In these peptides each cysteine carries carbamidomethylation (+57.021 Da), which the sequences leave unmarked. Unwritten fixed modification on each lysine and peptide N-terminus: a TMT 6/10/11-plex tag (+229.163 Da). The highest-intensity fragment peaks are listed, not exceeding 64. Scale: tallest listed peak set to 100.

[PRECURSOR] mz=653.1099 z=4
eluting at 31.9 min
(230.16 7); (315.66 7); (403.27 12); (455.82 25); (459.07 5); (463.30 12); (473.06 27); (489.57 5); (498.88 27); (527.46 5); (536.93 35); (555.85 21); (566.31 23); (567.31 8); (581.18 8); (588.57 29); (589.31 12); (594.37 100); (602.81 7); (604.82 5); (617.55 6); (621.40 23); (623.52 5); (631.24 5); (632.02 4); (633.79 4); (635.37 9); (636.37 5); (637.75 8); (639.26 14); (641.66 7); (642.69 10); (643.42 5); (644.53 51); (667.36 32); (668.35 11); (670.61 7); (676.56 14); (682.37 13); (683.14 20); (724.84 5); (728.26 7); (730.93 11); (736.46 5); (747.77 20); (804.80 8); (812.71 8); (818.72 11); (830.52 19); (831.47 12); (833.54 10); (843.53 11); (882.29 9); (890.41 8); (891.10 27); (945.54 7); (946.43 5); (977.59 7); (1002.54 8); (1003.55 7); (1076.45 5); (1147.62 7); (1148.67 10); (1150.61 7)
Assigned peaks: 403.27 y3, 473.06 b2^2, 536.93 b8^3, 555.85 b9^3, 566.31 y4, 567.31 y4 M+1, 594.37 b10^3, 623.52 y10^2, 667.36 y5, 668.35 y5 M+1, 682.37 b12^3, 683.14 b6^2, 747.77 b7^2, 804.80 b8^2, 812.71 b15^3, 830.52 y6, 831.47 y6 M+1, 890.41 b10^2, 945.54 y7, 946.43 y7 M+1, 1002.54 y8, 1003.55 y8 M+1
Call: KKPPPEENGDYTYVER, 0.99
Theoretical neutral mass: 2608.4106 Da
Share of listed intensity explained: 47%
Bonds covered: 10 of 15
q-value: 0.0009
Source protein: Alpha-ketoglutarate-dependent dioxygenase alkB homolog 3 (ALKBH3, Q96Q83)
Species: Homo sapiens
Precursor neutral mass: 2608.410 Da
Residues the ladder does not order: K1-K2, P3-E6, V14-E15

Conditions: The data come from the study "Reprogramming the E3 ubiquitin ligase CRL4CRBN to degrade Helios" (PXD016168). The sample material stems from Homo sapiens. The sample: run type: fraction series; strain: Jurkat; material: cells; health: T-cell acute lymphoblastic leukemia cell line; time: 4 hours; tmt channels: vehicle (DMSO) x3, ALV1 1 µM, ALV2 1 µM; fraction: 22. enzyme=trypsin. Instrument and fragmentation method: Orbitrap Fusion Lumos, CID. Fragments were measured at unit resolution, so match them within 0.5 m/z.